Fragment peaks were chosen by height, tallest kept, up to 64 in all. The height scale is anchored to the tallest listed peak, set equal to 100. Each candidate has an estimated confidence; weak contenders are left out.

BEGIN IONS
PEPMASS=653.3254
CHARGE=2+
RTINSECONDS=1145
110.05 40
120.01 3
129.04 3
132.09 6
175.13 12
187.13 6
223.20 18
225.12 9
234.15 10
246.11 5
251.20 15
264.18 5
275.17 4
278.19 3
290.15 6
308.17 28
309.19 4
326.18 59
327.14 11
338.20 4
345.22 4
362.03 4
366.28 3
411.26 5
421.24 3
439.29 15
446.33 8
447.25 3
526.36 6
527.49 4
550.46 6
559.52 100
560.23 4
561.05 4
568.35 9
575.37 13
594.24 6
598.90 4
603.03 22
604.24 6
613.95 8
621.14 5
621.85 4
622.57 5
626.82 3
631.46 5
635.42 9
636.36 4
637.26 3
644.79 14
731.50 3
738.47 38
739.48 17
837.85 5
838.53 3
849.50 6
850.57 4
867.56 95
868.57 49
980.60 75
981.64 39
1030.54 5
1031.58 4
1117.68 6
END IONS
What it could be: {"TSHIEYETAVR": 0.99}
Modifications: none
Chemical formula: C56H88N16O20
Theoretical neutral mass: 1304.6361 Da
Precursor mass error: +0.1 ppm
Share of listed intensity explained: 73%
Bond coverage: 9 of 10
Taxon: Toxoplasma gondii
Precursor neutral mass: 1304.636 Da
Labelled peaks:
ion	m/z
y9^2	559.52
y7	867.56
y8	980.60
b3	326.18
y7 isotope	868.57
imm H	110.05
y8 isotope	981.64
y6	738.47
b3-H2O	308.17
y10^2	603.03
y6 isotope	739.48
b4	439.29
y5	575.37
y1	175.13
b5	568.35
y4	446.33
y9	1117.68
y7-H2O	849.50
a4	411.26
y7-H2O isotope	850.57
y3	345.22
b6	731.50
y4 isotope	447.25
b4-H2O	421.24

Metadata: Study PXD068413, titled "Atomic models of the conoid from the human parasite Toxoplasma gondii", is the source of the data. The material is from Toxoplasma gondii. Digestion of the proteins employed trypsin. Acquisition was done on Orbitrap Eclipse. Fragment tolerance: 0.5 m/z.